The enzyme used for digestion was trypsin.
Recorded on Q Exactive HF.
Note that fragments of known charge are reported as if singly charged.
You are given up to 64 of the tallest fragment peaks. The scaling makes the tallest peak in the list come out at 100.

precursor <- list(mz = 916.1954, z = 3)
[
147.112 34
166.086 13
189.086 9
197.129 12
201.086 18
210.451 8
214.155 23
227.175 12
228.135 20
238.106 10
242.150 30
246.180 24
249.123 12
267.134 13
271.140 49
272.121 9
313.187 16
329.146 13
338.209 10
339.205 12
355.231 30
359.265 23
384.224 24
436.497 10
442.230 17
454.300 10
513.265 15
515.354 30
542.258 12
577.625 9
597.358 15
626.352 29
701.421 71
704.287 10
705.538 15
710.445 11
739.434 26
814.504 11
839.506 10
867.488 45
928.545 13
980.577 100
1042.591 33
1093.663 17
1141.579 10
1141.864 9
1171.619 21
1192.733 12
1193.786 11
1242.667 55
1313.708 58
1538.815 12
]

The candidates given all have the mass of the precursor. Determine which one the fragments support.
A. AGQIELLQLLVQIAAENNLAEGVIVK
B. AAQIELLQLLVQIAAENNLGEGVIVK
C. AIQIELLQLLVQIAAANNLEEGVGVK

Choice B, AAQIELLQLLVQIAAENNLGEGVIVK. Totals of matched b and y ions: 4 for A, 20 for B and 3 for C.

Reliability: confident, 99%
Assignments: y1 147.112, y2 246.180, y3 359.265, y5 515.354, y7 701.421, y8 814.504, y9 928.545, y10 1042.591, y11 1171.619, y12 1242.667, y13 1313.708, b3 271.140, b4 384.224, b5 513.265, b6 626.352, b7 739.434, b8 867.488, b9 980.577, b10 1093.663, b11 1192.733, internal AE 201.086, internal QI-CO 214.155, internal LL 227.175, internal VQ 228.135, internal QI 242.150, internal AQI 313.187, internal LLQ 355.231, internal AQIE 442.230, internal QLLV 454.300